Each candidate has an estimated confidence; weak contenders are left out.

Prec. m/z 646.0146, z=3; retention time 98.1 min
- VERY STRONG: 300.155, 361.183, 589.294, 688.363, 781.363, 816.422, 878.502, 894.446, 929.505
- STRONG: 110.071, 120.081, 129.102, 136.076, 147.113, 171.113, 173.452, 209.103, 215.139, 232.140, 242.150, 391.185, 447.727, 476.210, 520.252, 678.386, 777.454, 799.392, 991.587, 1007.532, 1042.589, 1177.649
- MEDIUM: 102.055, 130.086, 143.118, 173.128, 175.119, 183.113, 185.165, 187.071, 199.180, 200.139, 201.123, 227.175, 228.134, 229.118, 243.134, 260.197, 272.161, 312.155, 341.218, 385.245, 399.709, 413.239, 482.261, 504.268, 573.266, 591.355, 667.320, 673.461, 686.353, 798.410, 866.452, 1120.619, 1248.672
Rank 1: AHPDVFNILLQVLDEGR (0.99)
Modified residues: none
Formula: C87H138N24O26
Precursor mass error: +0.3 ppm
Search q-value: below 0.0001
Order taken from the database: A1-H2, P3-V5
Marked peaks:
102.055	imm(E)
110.071	imm(H)
120.081	imm(F)
175.119	y1
187.071	EG internal
199.180	IL-CO internal
200.139	NI-CO internal
201.123	LD-CO internal
209.103	b2
227.175	IL internal
228.134	NI internal
229.118	LD internal
232.140	y2
242.150	LQ internal
312.155	PDV internal
341.218	NIL internal
361.183	y3
391.185	b7^2
399.709	y7-H2O^2
447.727	b8^2
476.210	y4
504.268	b9^2
520.252	b5
573.266	PDVFN internal
589.294	y5
667.320	b6
686.353	PDVFNI internal
688.363	y6
781.363	b7
798.410	y7-H2O
799.392	y7-NH3
816.422	y7
866.452	a8
894.446	b8
929.505	y8
1007.532	b9
1042.589	y9
1120.619	b10
1248.672	b11

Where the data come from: The study's record names Sulfurospirillum multivorans and Sulfurospirillum cavolei NBRC 109482. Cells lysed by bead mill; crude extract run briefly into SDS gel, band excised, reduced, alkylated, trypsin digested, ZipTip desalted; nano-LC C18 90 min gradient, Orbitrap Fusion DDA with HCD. Sample conditions: material: cells; extract: crude extract, short SDS gel cleanup. Protease used: trypsin. Instrument: Orbitrap Fusion, HCD.